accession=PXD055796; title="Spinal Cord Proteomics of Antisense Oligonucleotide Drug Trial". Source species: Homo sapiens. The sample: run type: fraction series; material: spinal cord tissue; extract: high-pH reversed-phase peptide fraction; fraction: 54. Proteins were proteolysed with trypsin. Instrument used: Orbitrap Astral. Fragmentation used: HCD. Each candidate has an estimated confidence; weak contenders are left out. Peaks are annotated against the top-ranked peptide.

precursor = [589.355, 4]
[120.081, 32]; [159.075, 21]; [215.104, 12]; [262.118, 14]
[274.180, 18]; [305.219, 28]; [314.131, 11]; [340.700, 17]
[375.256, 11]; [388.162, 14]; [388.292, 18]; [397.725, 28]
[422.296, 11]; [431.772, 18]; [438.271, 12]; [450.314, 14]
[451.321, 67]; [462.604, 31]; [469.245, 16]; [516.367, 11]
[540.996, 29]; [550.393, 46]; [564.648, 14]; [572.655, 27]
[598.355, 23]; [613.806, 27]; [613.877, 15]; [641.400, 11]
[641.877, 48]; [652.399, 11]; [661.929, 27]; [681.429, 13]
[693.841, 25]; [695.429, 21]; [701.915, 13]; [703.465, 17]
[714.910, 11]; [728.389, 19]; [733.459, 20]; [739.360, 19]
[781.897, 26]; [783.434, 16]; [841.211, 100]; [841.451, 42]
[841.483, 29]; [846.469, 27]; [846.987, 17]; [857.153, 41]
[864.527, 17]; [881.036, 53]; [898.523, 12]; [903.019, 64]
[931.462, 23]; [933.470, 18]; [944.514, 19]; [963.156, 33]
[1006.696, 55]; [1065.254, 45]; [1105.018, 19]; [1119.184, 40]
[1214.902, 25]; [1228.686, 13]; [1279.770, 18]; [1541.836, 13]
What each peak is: Imm-F 120.081, y1 451.321, y2 550.393, b5²⁺ 613.877, a3 652.399, y4-NH3 703.465, b10²⁺ 846.469, b11²⁺ 903.019
Likeliest peptide: (tmtpro)-DIFNK(tmtpro)GFGFGLVK(tmtpro) (90%)
Modifications: a TMTpro tag on the N-terminus, a TMTpro tag on K5 and a TMTpro tag on K13
Chemical formula: C94[13C]21H179N19[15N]6O26
Monoisotopic mass: 2353.3980 Da
Intensity explained: 17%
Protein: Non-selective voltage-gated ion channel VDAC2 (VDAC2, P45880)
Protein positions: 27-39
Taxon: Homo sapiens
Observed mass: 2353.391 Da
Stretches of unproven order: D1-K5, G6-G10